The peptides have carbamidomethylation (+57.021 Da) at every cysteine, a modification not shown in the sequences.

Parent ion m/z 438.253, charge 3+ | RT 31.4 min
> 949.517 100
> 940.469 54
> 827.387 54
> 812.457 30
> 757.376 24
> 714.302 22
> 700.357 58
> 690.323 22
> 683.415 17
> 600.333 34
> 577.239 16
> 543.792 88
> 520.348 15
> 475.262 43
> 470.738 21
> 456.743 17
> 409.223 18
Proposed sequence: ILHHEYFLLK (99%)
Mods: none
Theoretical neutral mass: 1311.7339 Da
Matched intensity: 66%
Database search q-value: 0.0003
Order not fixed by the main ion series: L8-K10
Assignments: y7 (949.517), y8^2+ (543.792), b7 (940.469), y7^2+ (475.262), y9^2+ (600.333), y6 (812.457), b7^2+ (470.738), y5 (683.415), int(HEYF) (577.239), y4 (520.348)

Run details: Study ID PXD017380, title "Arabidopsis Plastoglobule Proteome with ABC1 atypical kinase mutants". The analysed material came from Arabidopsis thaliana. The sample: strain: Col-0; time: 2.5 weeks growth; medium: soil, 16 hour photoperiod. Proteolysis: trypsin. Measured on Q Exactive.